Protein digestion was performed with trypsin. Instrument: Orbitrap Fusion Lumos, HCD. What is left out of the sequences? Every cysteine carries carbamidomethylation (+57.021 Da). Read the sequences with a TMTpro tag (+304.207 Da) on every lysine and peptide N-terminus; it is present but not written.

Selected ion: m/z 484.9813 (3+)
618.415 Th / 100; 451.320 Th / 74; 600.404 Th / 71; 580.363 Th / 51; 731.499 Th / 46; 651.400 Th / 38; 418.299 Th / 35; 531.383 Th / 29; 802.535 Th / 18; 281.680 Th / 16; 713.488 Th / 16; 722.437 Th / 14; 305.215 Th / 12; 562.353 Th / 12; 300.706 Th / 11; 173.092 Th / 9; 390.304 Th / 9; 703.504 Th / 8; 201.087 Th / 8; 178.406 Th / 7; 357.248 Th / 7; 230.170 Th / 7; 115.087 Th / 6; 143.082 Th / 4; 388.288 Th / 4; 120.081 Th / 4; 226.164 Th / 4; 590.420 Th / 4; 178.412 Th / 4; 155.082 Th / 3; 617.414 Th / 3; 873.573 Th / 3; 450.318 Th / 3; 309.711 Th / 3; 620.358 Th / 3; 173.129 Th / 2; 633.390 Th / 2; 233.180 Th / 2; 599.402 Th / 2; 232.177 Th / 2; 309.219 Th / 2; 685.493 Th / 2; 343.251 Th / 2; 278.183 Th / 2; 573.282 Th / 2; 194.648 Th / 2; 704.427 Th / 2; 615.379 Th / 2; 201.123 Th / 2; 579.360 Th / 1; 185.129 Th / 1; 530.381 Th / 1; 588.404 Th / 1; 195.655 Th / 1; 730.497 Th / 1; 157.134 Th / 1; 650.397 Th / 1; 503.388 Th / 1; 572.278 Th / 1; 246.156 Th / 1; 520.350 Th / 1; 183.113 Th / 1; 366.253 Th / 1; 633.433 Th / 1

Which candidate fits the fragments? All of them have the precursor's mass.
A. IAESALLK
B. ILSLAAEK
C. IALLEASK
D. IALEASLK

B, peptide ILSLAAEK.

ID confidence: confident, 99%
Fragment annotation: 115.087 [internal AA-CO], 143.082 [internal AA], 157.134 [internal LA-CO], 173.092 [internal AE-CO], 173.129 [internal LS-CO], 183.113 [internal LS-H2O], 185.129 [internal LA], 201.087 [internal AE], 201.123 [internal LS], 226.164 [y1²⁺], 281.680 [y2-H2O²⁺], 305.215 [cleaved tag], 390.304 [a1], 418.299 [b1], 451.320 [y1], 503.388 [a2], 531.383 [b2], 562.353 [y2-H2O], 580.363 [y2], 590.420 [a3], 600.404 [b3-H2O], 618.415 [b3], 633.390 [y3-H2O], 651.400 [y3], 703.504 [a4], 704.427 [y4-H2O], 713.488 [b4-H2O], 722.437 [y4], 731.499 [b4], 802.535 [b5], 873.573 [b6]